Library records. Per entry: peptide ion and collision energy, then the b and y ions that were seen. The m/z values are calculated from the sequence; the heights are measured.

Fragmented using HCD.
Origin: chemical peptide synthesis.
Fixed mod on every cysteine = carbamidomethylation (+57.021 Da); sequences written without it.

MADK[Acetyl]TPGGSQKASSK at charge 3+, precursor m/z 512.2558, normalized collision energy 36
147.113, 11 y1
203.085, 17 b2
234.145, 6 y2
318.112, 4 b3
321.177, 10 y3
392.214, 9 y4
396.714, 1 y8^2+
425.225, 7 y9^2+
473.751, 68 y10^2+
520.309, 8 y5
524.275, 20 y11^2+
589.265, 4 b5
609.328, 4 y12^2+
648.367, 2 y6
666.841, 5 y13^2+
702.360, 6 y14^2+
735.400, 3 y7
792.421, 13 y8
849.442, 27 y9
946.495, 100 y10
1047.543, 13 y11

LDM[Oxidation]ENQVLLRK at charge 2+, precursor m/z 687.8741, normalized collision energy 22
147.113, 6 y1
229.118, 3 b2
303.214, 18 y2
376.154, 6 b3
416.298, 15 y3
505.196, 8 b4
529.382, 18 y4
573.819, 100 y9^2+
614.821, 15 b10^2+
619.239, 4 b5
628.450, 10 y5
631.332, 28 y10^2+
747.298, 4 b6
756.509, 8 y6
846.366, 5 b7
870.552, 11 y7
959.450, 5 b8
999.595, 6 y8
1072.534, 4 b9
1228.635, 4 b10

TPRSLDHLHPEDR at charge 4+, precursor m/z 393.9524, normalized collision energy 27
175.119, 8 y1
199.108, 3 b2
258.624, 100 y4^2+
290.146, 13 y2
301.819, 7 y7^3+
327.154, 9 y5^2+
335.680, 2 b6^2+
340.162, 2 y8^3+
353.189, 3 b9^3+
383.696, 5 y6^2+
404.209, 10 b7^2+
419.188, 24 y3
442.241, 3 b4
452.225, 14 y7^2+
458.901, 4 y11^3+
460.751, 4 b8^2+
491.252, 63 y12^3+
509.739, 8 y8^2+
516.241, 45 y4
529.281, 6 b9^2+
555.325, 2 b5
609.797, 1 y10^2+
653.300, 13 y5
670.352, 12 b6
766.384, 3 y6
807.411, 5 b7
920.495, 15 b8

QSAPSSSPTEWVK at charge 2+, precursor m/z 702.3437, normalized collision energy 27
147.113, 8 y1
216.098, 35 b2
246.181, 7 y2
287.135, 32 b3
432.261, 8 y3
559.280, 69 y10^2+
594.798, 17 y11^2+
759.404, 27 y6
846.436, 18 y7
933.468, 19 y8
972.427, 3 b10
1020.500, 19 y9
1117.552, 100 y10
1188.589, 16 y11
1275.622, 5 y12

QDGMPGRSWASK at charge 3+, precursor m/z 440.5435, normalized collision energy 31
147.113, 19 y1
234.145, 15 y2
244.093, 2 b2
305.182, 4 y3
396.212, 7 y7^2+
444.738, 100 y8^2+
510.258, 3 y9^2+
538.769, 8 y10^2+
587.259, 4 b11^2+
596.282, 5 y11^2+
791.416, 4 y7
888.469, 14 y8

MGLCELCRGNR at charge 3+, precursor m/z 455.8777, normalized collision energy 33
175.119, 9 y1
189.069, 6 b2
331.661, 1 y5^2+
346.183, 3 y3
388.203, 7 y6^2+
452.725, 8 y7^2+
532.740, 35 y8^2+
589.282, 18 y9^2+
617.793, 100 y10^2+

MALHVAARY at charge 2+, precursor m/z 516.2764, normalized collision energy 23
182.081, 8 y1
203.085, 27 b2
316.169, 11 b3
338.182, 4 y2
358.696, 100 y6^2+
409.219, 11 y3
415.238, 81 y7^2+
425.739, 32 b8^2+
450.756, 27 y8^2+
453.228, 42 b4
480.257, 65 y4
552.296, 39 b5
579.325, 75 y5
623.333, 8 b6
694.370, 2 b7
716.384, 55 y6
829.468, 16 y7
900.505, 8 y8

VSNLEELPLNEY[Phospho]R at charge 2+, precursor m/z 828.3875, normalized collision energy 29
175.119, 4 y1
301.151, 13 b3
414.235, 5 b4
418.149, 4 y2
492.731, 1 y7^2+
543.277, 2 b5
547.191, 4 y3
661.234, 6 y4
672.320, 6 b6
774.318, 2 y5
785.404, 5 b7
871.371, 100 y6
984.455, 21 y7
1113.498, 18 y8
1242.540, 17 y9
1355.624, 3 y10

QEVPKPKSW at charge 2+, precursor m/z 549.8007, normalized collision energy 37
205.097, 16 y1
258.108, 42 b2
292.129, 21 y2
357.177, 12 b3
371.716, 15 y6^2+
420.224, 9 y3
421.250, 3 y7^2+
447.756, 3 b8^2+
517.277, 100 y4
645.372, 14 y5
742.425, 45 y6
841.493, 13 y7
894.504, 1 b8
970.536, 2 y8

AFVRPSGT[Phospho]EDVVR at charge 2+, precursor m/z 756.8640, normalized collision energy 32
175.119, 83 y1
219.113, 29 b2
274.187, 17 y2
373.256, 100 y3
474.282, 62 b4
488.283, 22 y4
617.325, 45 y5
658.367, 11 b6
715.389, 8 b7
1039.446, 21 y9
1140.472, 17 b10

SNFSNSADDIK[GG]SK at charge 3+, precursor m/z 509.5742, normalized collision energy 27
147.113, 9 y1
202.082, 88 b2
234.145, 31 y2
295.187, 4 y4^2+
349.151, 17 b3
352.701, 4 y5^2+
410.214, 9 y6^2+
436.183, 9 b4
445.733, 5 y7^2+
476.283, 89 y3
489.249, 11 y8^2+
546.270, 16 y9^2+
550.226, 7 b5
589.367, 30 y4
589.786, 26 y10^2+
637.258, 21 b6
663.320, 52 y11^2+
704.394, 43 y5
819.421, 100 y6
890.458, 33 y7
938.349, 9 b9
977.490, 21 y8
1091.533, 9 y9
1178.565, 5 y10